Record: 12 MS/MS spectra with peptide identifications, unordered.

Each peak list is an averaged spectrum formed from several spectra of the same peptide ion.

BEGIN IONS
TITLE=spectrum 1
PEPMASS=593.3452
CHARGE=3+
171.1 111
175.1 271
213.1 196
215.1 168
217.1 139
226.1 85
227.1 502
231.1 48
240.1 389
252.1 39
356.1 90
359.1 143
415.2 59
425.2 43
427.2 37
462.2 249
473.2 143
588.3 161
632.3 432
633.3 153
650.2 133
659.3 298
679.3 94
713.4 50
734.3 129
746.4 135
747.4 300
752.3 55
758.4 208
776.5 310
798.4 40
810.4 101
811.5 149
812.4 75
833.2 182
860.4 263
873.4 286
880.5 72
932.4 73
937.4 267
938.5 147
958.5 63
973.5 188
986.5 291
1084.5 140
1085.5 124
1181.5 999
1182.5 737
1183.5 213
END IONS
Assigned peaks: 175.1 y1, 462.2 y4, 632.3 y6, 880.5 y8, 937.4 y9, 1084.5 y10, 1181.5 y11, 776.5 y14(2+), 833.2 y15(2+), 227.1 b2, 659.3 b12(2+), 746.4 b14(2+), 633.3 y6+i, 938.5 y9+i, 1182.5 y11+i
Proposed peptide: IIIEKPFGFTGLSSLR
Est. probability: 0.99
Mods: none
Backbone bonds with an ion: 10 of 15
Residues whose order the peaks leave open: I3-K5, F9-T10, G11-L12

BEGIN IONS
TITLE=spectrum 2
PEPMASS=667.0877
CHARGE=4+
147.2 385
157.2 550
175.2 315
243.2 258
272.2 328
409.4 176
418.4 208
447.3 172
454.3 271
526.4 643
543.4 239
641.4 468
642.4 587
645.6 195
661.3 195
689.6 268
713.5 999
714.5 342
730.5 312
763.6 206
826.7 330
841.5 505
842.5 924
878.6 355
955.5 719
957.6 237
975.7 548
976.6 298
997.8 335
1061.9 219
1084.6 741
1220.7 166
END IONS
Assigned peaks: 147.2 y1, 418.4 y4, 878.6 y8, 975.7 y9, 1220.7 y12, 526.4 y15(3+), 997.8 y19(2+), 1061.9 y20(2+), 543.4 b6, 763.6 y7-H2O, 957.6 y9-H2O, 645.6 y13-H2O(2+), 454.3 b5-H2O, 157.2 a2, 976.6 y9+i
Proposed peptide: IAAESAEALAYMHSSASPPILHGDVK
Est. probability: 0.90
Mods: none
Backbone bonds with an ion: 8 of 25
Residues whose order the peaks leave open: I1-A6, A8-Y11, M12-S14, S15-S17, P19-H22, G23-V25

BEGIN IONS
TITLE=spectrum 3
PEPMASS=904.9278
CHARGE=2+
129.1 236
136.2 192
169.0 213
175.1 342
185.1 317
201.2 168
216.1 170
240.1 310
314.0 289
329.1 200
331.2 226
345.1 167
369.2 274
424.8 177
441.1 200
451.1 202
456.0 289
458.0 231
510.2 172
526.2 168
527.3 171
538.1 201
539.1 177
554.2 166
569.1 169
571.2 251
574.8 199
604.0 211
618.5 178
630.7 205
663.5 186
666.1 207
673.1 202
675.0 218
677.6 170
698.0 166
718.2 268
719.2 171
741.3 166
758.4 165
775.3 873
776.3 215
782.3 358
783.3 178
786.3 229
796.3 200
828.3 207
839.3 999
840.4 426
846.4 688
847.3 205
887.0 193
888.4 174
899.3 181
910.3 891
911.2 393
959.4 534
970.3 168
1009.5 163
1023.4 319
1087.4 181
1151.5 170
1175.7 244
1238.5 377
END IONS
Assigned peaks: 175.1 y1, 451.1 y3, 538.1 y4, 782.3 y6, 839.3 y7, 910.3 y8, 1023.4 y9, 1151.5 y10, 1238.5 y11, 185.1 b2, 314.0 b3, 571.2 b5, 786.3 b7, 899.3 b8, 970.3 b9, 554.2 b5-NH3, 1009.5 b10-H2O, 758.4 a7, 783.3 y6+i, 840.4 y7+i, 911.2 y8+i
Proposed peptide: LAEQESQLAGPFSEM(ox)R
Est. probability: 0.99
Mods: oxidation on M15
Backbone bonds with an ion: 11 of 15
Residues whose order the peaks leave open: L1-A2, Q4-E5, P11-F12, E14-M15

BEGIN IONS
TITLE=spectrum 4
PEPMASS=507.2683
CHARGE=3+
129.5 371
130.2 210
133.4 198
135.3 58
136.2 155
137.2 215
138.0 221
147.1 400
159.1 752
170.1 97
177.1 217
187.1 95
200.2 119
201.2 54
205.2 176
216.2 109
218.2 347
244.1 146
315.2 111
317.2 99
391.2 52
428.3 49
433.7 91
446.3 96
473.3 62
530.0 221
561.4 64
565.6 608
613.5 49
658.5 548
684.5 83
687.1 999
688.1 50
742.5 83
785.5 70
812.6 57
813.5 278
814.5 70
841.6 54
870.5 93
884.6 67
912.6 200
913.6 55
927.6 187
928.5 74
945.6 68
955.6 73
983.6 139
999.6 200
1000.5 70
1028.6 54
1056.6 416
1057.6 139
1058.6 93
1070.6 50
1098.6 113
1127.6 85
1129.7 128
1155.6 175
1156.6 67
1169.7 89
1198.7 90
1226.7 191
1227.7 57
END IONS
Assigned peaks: 147.1 y1, 218.2 y2, 317.2 y3, 446.3 y4, 561.4 y5, 945.6 y8, 473.3 y8(2+), 530.0 y9(2+), 1129.7 y10, 565.6 y10(2+), 658.5 y11(2+), 687.1 y12(2+), 205.2 b2, 391.2 b3, 130.2 y1-NH3, 200.2 y2-H2O, 428.3 y4-H2O, 927.6 y8-H2O, 187.1 b2-H2O, 1056.6 b9-H2O, 177.1 a2, 159.1 imm W, 1057.6 b9-H2O+i
Proposed peptide: FGWALIRDDEVAK
Est. probability: 0.99
Mods: none
Backbone bonds with an ion: 10 of 12
Residues whose order the peaks leave open: I6-D8

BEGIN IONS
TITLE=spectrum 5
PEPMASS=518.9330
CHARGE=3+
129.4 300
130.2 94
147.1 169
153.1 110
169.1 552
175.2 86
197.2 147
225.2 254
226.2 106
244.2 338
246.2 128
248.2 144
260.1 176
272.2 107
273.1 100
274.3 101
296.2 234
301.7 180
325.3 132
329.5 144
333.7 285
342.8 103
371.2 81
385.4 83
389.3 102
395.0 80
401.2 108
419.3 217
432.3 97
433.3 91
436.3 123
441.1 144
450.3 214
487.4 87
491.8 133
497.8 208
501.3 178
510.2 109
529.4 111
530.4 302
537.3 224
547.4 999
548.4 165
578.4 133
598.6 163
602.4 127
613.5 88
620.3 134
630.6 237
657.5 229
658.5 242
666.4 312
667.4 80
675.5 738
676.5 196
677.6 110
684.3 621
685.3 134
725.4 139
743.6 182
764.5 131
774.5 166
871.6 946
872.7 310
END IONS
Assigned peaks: 147.1 y1, 547.4 y4, 274.3 y4(2+), 675.5 y5, 774.5 y6, 871.6 y7, 436.3 y7(2+), 630.6 y11(2+), 225.2 b2, 296.2 b3, 537.3 b6, 684.3 b7, 342.8 b7(2+), 441.1 b9(2+), 130.2 y1-NH3, 529.4 y4-H2O, 530.4 y4-NH3, 658.5 y5-NH3, 197.2 a2 or b4(2+), 450.3 b5 or y3, 548.4 y4+i, 676.5 y5+i, 685.3 b7+i, 872.7 y7+i
Proposed peptide: HSAPGSM(ox)PVQPFRK
Est. probability: 0.99
Mods: oxidation on M7
Backbone bonds with an ion: 8 of 13
Residues whose order the peaks leave open: H1-S2, P4-S6, P11-R13

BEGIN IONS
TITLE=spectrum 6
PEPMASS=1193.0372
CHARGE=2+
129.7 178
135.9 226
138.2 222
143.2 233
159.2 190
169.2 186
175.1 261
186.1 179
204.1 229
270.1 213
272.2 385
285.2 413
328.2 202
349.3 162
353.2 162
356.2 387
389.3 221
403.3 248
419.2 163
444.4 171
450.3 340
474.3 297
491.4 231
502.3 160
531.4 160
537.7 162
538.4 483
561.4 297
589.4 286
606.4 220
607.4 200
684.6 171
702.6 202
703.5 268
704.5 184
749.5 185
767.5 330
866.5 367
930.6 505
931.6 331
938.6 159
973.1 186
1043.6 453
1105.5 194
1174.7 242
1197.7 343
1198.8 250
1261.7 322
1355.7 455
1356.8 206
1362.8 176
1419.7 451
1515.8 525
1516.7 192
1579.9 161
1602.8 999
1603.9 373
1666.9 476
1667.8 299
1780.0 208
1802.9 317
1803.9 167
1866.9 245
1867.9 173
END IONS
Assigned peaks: 175.1 y1, 272.2 y2, 419.2 y3, 767.5 y6, 930.6 y7, 1043.6 y8, 1174.7 y9, 1261.7 y10, 1362.8 y11, 1419.7 y12, 1579.9 y13, 1666.9 y14, 1780.0 y15, 1866.9 y16, 285.2 b3, 356.2 b4, 606.4 b6, 749.5 y6-H2O, 502.3 b5-NH3, 589.4 b6-NH3, 702.6 b7-NH3, 1802.9 b17-NH3, 143.2 a2, 328.2 a4, 491.4 a5, 938.6 a9, 135.9 imm Y, 931.6 y7+i, 1667.8 y14+i, 1803.9 b17-NH3+i, 1867.9 y16+i
Proposed peptide: GLNAYSISC(cam)GTSMLYNSM(ox)FPR
Est. probability: 0.99
Mods: carbamidomethylation on C9 and oxidation on M18
Backbone bonds with an ion: 16 of 20
Residues whose order the peaks leave open: G1-N3, N16-M18

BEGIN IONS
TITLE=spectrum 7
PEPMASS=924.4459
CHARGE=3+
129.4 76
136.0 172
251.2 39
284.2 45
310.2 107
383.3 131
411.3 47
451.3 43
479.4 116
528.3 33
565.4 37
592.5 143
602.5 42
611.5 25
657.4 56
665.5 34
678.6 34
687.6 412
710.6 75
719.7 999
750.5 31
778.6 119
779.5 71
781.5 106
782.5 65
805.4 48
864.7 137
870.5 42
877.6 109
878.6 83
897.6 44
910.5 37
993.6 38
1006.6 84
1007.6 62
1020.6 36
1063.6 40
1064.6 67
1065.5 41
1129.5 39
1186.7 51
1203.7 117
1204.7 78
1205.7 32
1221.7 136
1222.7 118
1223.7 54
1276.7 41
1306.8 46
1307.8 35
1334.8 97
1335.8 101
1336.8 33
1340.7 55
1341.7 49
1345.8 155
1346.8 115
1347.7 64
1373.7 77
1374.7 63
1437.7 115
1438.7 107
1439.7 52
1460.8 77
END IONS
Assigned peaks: 310.2 y2, 411.3 y3, 781.5 y7, 910.5 y8, 1340.7 y12, 1437.7 y13, 719.7 y13(2+), 479.4 b4, 592.5 b5, 778.6 b6, 877.6 b7, 1006.6 b8, 1063.6 b9, 1221.7 b11, 611.5 b11(2+), 1334.8 b12, 1203.7 b11-H2O, 451.3 a4, 750.5 a6, 136.0 imm Y, 779.5 b6+i, 782.5 y7+i, 1007.6 b8+i, 1204.7 b11-H2O+i, 1222.7 b11+i, 1335.8 b12+i, 1341.7 y12+i, 1438.7 y13+i
Proposed peptide: IDLHLWVEGTGIPPDAM(ox)EPDSATYK
Est. probability: 0.99
Mods: oxidation on M17
Backbone bonds with an ion: 13 of 24
Residues whose order the peaks leave open: I1-H4, T10-G11, P14-M17, P19-A22, Y24-K25

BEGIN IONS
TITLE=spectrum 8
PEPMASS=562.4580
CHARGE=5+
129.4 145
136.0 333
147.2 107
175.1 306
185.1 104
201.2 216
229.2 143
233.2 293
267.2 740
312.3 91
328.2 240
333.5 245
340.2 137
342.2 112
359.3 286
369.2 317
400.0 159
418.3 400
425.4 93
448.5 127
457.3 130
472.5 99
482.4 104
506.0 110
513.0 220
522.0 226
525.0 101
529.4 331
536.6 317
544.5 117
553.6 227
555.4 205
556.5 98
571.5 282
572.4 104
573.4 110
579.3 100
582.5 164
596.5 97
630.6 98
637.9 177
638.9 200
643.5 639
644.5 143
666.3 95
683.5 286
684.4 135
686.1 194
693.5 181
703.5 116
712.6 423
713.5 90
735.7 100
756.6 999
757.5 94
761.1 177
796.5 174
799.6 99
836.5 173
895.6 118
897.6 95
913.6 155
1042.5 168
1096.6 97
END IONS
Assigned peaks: 175.1 y1, 418.3 y4, 555.4 y5, 683.5 y6, 400.0 y7(2+), 913.6 y8, 1042.5 y9, 522.0 y9(2+), 571.5 y10(2+), 693.5 y12(2+), 1096.6 b9, 712.6 b12(2+), 761.1 b13(2+), 233.2 a2, 556.5 y5+i, 684.4 y6+i
Proposed peptide: FLNDSERPHPDDPFVEDDQHGSVR
Est. probability: 0.90
Mods: none
Backbone bonds with an ion: 11 of 23
Residues whose order the peaks leave open: F1-H9, P10-D12, G21-V23

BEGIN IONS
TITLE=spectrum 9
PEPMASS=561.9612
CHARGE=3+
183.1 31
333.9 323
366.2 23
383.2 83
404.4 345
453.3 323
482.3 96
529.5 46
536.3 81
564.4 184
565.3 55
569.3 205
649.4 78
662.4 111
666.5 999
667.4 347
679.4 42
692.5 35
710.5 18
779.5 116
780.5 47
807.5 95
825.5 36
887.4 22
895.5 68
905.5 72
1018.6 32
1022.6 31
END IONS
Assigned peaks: 383.2 y3, 482.3 y4, 569.3 y5, 666.5 y6, 333.9 y6(2+), 779.5 y7, 1022.6 y9, 662.4 b6, 905.5 b8, 453.3 b8(2+), 1018.6 b9, 366.2 y3-NH3, 649.4 y6-NH3, 564.4 b6-H3PO4, 692.5 b7-H3PO4, 807.5 b8-H3PO4, 887.4 b8-H2O, 404.4 b8-H3PO4(2+), 565.3 b6-H3PO4+i, 667.4 y6+i, 780.5 y7+i
Proposed peptide: GRGT(ph)PLKDIPSVAHR
Est. probability: 0.99
Mods: phosphorylation on T4
Backbone bonds with an ion: 6 of 14
Residues whose order the peaks leave open: G1-L6, K7-D8, A13-R15

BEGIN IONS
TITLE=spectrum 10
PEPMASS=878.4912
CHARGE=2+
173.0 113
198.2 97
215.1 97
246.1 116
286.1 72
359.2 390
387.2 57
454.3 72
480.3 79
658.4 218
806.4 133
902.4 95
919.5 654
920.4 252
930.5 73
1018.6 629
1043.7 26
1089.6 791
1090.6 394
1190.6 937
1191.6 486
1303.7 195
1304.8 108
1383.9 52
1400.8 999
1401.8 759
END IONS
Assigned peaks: 246.1 y2, 359.2 y3, 658.4 y6, 919.5 y8, 1018.6 y9, 1089.6 y10, 1190.6 y11, 1303.7 y12, 1400.8 y13, 902.4 y8-NH3, 1383.9 y13-NH3, 920.4 y8+i, 1090.6 y10+i, 1191.6 y11+i, 1304.8 y12+i, 1401.8 y13+i
Proposed peptide: GALNPLTAVNFALDIAR
Est. probability: 0.99
Mods: none
Backbone bonds with an ion: 9 of 16
Residues whose order the peaks leave open: G1-N4, N10-F11, A12-D14, A16-R17

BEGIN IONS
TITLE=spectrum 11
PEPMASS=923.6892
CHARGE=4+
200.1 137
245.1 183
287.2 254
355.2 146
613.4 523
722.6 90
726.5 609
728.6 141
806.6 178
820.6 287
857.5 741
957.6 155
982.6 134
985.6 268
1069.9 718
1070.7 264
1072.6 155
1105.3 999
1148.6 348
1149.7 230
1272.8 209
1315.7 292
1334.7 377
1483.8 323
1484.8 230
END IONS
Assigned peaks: 613.4 y5, 726.5 y6, 857.5 y7, 1315.7 y11, 1483.8 y13, 1272.8 y22(2+), 985.6 b10, 1148.6 b11, 1334.7 b12, 1069.9 b19(2+), 1105.3 b20(2+), 287.2 a4, 957.6 y24(3+) or a10, 1149.7 b11+i, 1484.8 y13+i
Proposed peptide: GSAVIADHAYYWPHFTHIAAPADEDVMLFTMSK
Est. probability: 0.90
Mods: none
Backbone bonds with an ion: 9 of 32
Residues whose order the peaks leave open: G1-Y10, P13-A19, P21-A22, D23-V26, F29-K33

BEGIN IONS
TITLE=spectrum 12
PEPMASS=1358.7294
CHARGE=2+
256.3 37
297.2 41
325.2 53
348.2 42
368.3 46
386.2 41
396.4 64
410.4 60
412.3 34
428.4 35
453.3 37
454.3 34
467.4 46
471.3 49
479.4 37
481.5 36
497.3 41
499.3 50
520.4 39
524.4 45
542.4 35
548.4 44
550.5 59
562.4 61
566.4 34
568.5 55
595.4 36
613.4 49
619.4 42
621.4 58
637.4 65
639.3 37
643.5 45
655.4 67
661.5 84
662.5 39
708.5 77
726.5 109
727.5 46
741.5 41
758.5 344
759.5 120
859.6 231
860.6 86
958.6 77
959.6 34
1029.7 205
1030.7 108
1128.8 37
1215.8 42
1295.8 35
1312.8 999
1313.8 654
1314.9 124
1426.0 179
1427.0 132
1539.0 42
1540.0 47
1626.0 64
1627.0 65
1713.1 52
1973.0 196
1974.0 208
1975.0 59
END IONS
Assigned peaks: 562.4 y5, 661.5 y6, 758.5 y7, 859.6 y8, 958.6 y9, 1029.7 y10, 1128.8 y11, 1215.8 y12, 1312.8 y13, 1426.0 y14, 1539.0 y15, 1626.0 y16, 1713.1 y17, 1973.0 y19, 256.3 b3, 428.4 b5, 499.3 b6, 643.5 y6-H2O, 741.5 y7-NH3, 1295.8 y13-NH3, 410.4 b5-H2O, 481.5 b6-H2O, 568.5 b7-H2O, 655.4 b8-H2O, 726.5 b9-H2O, 662.5 y6+i, 759.5 y7+i, 860.6 y8+i, 959.6 y9+i, 1030.7 y10+i, 1313.8 y13+i, 1427.0 y14+i, 1540.0 y15+i, 1627.0 y16+i, 1974.0 y19+i
Proposed peptide: IAAATASSAPYSSLLPSVAVTPVAQSTR
Est. probability: 0.99
Mods: none
Backbone bonds with an ion: 17 of 27
Residues whose order the peaks leave open: I1-A3, A4-T5, S7-A9, P10-Y11, A24-R28

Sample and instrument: Taxon: Zea mays. Fragmentation was done with HCD. Fragments were measured at unit resolution, so match them within 0.5 m/z.